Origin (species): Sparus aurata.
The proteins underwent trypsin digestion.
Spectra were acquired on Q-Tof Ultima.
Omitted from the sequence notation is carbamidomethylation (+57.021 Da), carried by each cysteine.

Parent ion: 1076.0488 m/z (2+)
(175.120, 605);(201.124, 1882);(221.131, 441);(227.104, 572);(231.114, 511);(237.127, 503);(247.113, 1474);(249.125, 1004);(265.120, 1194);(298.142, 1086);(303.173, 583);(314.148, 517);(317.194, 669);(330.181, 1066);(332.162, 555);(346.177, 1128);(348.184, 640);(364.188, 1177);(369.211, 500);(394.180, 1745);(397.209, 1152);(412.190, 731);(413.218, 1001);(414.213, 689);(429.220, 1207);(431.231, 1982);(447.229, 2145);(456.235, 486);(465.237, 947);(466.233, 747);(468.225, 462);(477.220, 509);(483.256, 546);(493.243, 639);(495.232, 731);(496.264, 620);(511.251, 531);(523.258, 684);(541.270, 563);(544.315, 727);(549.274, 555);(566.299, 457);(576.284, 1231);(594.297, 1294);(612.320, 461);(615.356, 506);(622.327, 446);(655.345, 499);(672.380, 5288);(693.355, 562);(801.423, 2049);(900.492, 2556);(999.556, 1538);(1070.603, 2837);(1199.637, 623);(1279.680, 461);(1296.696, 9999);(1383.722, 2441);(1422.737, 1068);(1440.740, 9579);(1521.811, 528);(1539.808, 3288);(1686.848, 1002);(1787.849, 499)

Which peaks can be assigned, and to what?
175.12: y(1) | 317.19: y(3) | 431.23: y(4) | 544.32: y(5) | 615.36: y(6) | 672.38: y(7) | 801.42: y(8) | 900.49: y(9) | 999.56: y(10) | 1070.60: y(11) | 1199.64: y(12) | 1296.70: y(13) | 1383.72: y(14) | 1440.74: y(15) | 1539.81: y(16) | 1686.85: y(17) | 201.12: b(2) | 364.19: b(3) | 465.24: b(4) | 414.21: y(4)-NH3 | 655.35: y(7)-NH3 | 1279.68: y(13)-NH3 | 1422.74: y(15)-H2O | 1521.81: y(16)-H2O | 346.18: b(3)-H2O | 447.23: b(4)-H2O | 594.30: b(5)-H2O | 693.36: b(6)-H2O | 227.10: int PE | 231.11: int TF-H2O | 249.13: int TF | 265.12: int YT | 298.14: int PEA | 397.21: int PEAV | 412.19: int YTF

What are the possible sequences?
TVYTFVGSPEAVVEGALNAAR 0.99

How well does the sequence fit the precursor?
The m/z calculates to 1076.0577, so the error is -8.2 ppm.